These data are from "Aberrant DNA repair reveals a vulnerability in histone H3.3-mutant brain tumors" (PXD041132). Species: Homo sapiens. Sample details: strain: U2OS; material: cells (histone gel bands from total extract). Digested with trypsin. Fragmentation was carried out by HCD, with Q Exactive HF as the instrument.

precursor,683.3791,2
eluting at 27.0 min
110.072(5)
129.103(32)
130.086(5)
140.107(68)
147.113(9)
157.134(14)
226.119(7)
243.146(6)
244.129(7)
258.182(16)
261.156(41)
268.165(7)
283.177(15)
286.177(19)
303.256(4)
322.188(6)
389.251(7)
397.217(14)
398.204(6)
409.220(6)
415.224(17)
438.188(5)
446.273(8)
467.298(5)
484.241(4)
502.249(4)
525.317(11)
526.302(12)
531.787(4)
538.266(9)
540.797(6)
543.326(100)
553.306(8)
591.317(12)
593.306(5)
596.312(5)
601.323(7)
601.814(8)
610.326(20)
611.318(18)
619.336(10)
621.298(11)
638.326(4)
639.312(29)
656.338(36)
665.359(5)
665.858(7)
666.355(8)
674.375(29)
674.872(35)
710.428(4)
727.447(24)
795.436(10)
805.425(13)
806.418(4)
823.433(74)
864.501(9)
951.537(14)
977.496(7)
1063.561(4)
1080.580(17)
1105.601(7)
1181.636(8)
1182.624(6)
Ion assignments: 543.326 [y5] | 823.433 [b6] | 261.156 [y2] | 674.872 [p-NH3^2] | 129.103 [y1-H2O] | 674.375 [p-H2O^2] | 639.312 [b5] | 727.447 [y6] | 610.326 [b10^2] | 286.177 [b2] | 611.318 [a5] | 415.224 [b3] | 1080.580 [y9] | 258.182 [a2] | 283.177 [internal PGK] | 397.217 [internal PGKN] | 157.134 [a1] | 951.537 [y8] | 805.425 [b6-H2O] | 526.302 [y5-NH3] | 591.317 [y10^2] | 621.298 [b5-H2O] | 795.436 [a6] | 147.113 [y1] | 864.501 [y7] | 538.266 [internal ESHK(+56.03)] | 1181.636 [y10] | 601.814 [b10-NH3^2] | 446.273 [y4] | 553.306 [b9^2] | 601.323 [b10-H2O^2] | 268.165 [b2-H2O] | 244.129 [y2-NH3] | 1105.601 [b9] | 389.251 [y3] | 409.220 [internal SHK(+56.03)] | 540.797 [y9^2] | 322.188 [internal HK(+56.03)] | 243.146 [y2-H2O] | 110.072 [imm H] | 130.086 [y1-NH3] | 467.298 [internal K(+56.03)PGK] | 502.249 [b4] | 710.428 [y6-NH3] | 1063.561 [y9-NH3] | 484.241 [b4-H2O] | 531.787 [y9-H2O^2]
Likeliest peptide: (+56.03)-KTESHK(+56.03)PGKNK (85%)
Calculated mass: 1364.7412 Da | Precursor error: +1.8 ppm | Share of listed intensity explained: 79% | Source protein: Histone H2A type 2-B (H2AC21, Q8IUE6) | Location: 120-130 | Organism: Homo sapiens | Neutral mass: 1364.744 Da